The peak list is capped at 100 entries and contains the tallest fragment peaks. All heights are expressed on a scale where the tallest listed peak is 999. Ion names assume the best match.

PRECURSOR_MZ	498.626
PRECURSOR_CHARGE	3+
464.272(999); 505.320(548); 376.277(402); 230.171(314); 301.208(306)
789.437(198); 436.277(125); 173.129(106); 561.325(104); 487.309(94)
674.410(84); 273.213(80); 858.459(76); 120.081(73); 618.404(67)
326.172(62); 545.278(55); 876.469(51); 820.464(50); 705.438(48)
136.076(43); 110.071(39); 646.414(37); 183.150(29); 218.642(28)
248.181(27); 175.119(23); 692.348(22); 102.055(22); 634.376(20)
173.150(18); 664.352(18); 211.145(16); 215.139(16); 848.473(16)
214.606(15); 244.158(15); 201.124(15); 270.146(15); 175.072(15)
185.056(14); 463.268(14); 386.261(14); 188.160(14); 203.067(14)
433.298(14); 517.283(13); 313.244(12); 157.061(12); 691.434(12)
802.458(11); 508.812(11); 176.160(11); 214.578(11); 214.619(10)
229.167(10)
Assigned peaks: 376.277 = y1 +K[+229.1629], 505.320 = y2 +E, 618.404 = y3 +L, 705.438 = y4 +S, 820.464 = y5 +D, 301.208 = b1 +[+229.1629]-A, 464.272 = b2 +Y, 561.325 = b3 +P, 674.410 = b4 +L, 789.437 = b5 +D, 876.469 = b6 +S, 487.309 = y2-H2O, 244.158 = y2-H2O²⁺, 802.458 = y5-H2O, 858.459 = b6-H2O, 273.213 = a1, 436.277 = a2, 646.414 = a4, 848.473 = a6, 173.129 = internal SL-CO, 175.072 = internal DS-CO, 183.150 = internal PL-CO, 185.056 = internal DS-H2O, 201.124 = internal SL, 203.067 = internal DS, 211.145 = internal PL, 326.172 = internal PLD, 102.055 = imm E, 136.076 = imm Y, 230.171 = cleaved tag
Possible identities:
* [+229.1629]-AYPLDSLEK[+229.1629]	0.99
PTMs: a TMT 6/10/11-plex tag on the N-terminus and a TMT 6/10/11-plex tag on K9; Formula: C63[13C]8H114N12[15N]2O20; Calculated monoisotopic mass: 1492.8543 Da; Bonds covered: 8 of 8; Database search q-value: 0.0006; Protein's organism: Homo sapiens

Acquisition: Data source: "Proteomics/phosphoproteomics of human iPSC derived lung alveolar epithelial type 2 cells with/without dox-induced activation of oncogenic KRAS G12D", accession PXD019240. Taxon: Homo sapiens. Sample details: strain: iPSC line with NKX2-1 GFP and SFTPC tdTomato reporters; material: iPSC-derived alveolar epithelial type 2 cells; genotype: doxycycline-inducible KRAS G12D in AAVS1; extract: whole proteome; tmt mix: doxycycline vs vehicle. Cleaved with trypsin. Instrument | Q Exactive HF-X. The peak lists were processed by MaxQuant, which moves fragments of known charge to their 1+ m/z.